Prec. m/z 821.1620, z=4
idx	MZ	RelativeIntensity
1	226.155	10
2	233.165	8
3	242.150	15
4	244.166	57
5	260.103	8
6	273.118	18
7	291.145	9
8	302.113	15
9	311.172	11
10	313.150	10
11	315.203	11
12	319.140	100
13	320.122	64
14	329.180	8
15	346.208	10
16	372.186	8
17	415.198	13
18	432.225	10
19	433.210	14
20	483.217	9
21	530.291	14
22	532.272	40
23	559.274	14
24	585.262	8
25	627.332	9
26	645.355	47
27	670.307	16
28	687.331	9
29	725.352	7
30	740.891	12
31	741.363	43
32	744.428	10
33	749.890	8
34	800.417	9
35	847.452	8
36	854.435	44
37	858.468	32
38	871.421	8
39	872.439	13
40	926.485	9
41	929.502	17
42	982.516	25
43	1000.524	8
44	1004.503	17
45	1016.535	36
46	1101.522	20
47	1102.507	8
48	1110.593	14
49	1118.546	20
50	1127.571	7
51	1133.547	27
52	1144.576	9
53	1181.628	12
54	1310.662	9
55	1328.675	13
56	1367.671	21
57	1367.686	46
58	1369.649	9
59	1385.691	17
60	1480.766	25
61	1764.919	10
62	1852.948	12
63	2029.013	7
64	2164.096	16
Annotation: -
Assignment: no confident match
Precursor neutral mass: 3280.619 Da

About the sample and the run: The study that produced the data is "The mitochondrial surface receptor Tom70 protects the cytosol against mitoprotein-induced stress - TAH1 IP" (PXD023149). The sample is from Saccharomyces cerevisiae. The sample: material: cell lysate; extract: GFP-Trap immunoprecipitate. Enzyme used for proteolysis: trypsin. Instrument: Q Exactive HF. Processing: isotope clusters collapsed and converted to charge 1; other peaks left as measured.